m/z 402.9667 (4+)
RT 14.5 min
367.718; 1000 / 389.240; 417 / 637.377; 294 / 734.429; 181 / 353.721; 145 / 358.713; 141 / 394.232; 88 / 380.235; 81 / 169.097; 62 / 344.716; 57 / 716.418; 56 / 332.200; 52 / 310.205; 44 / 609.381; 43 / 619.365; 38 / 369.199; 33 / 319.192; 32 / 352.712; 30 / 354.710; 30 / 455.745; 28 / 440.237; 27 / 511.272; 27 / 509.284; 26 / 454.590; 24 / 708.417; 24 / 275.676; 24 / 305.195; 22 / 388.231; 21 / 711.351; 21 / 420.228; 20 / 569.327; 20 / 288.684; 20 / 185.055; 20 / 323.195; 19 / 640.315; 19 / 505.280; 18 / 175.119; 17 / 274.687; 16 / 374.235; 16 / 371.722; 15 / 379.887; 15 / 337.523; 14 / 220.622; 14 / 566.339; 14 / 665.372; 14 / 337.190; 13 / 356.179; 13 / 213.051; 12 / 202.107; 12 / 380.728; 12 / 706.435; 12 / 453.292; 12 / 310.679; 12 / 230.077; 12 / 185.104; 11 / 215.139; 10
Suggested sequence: DNEIKVAKAEAAGHR
Posterior probability: 90%
Could also be: none in contention
PTMs: none
Formula: C67H113N23O23
Theoretical neutral mass: 1607.8380 Da
Precursor error: -0.2 ppm
Protein: Tumor necrosis factor receptor superfamily member 10B (TNFRSF10B, O14763)
Protein positions: 365-379
Stretches of unproven order: D1-N2, E3-I4, G13-H14
Fragment annotation:
ion	m/z
y3	369.199
y9^2	455.745
y4	440.237
y5	511.272
y7	711.351
y8^2	420.228
y11^2	569.327
y6	640.315
y10^2	505.280
y1	175.119
y11^3	379.887
y10^3+i	337.523
y4^2	220.622
y10^3	337.190
y7^2	356.179
b2-NH3	213.051
b2	230.077
y3^2	185.104

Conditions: The sample is from Homo sapiens. W6/32 immunoprecipitation of MHC class I from CHAPS lysates, TFA elution, split onto C18 Sep-Pak with 5/20/35/50% ACN or sequential elution, C18 desalting; nanoLC (EASY-nLC 1200, C18-AQ, 44 min) on Orbitrap Exploris 480 / Q Exactive, DDA. Recorded for this sample: strain: LP-1; material: cell line MHC class I immunopeptides; extract: sequential acetonitrile elution (mix). Enzyme field: none; sample not digested. Peptide fragmentation: HCD.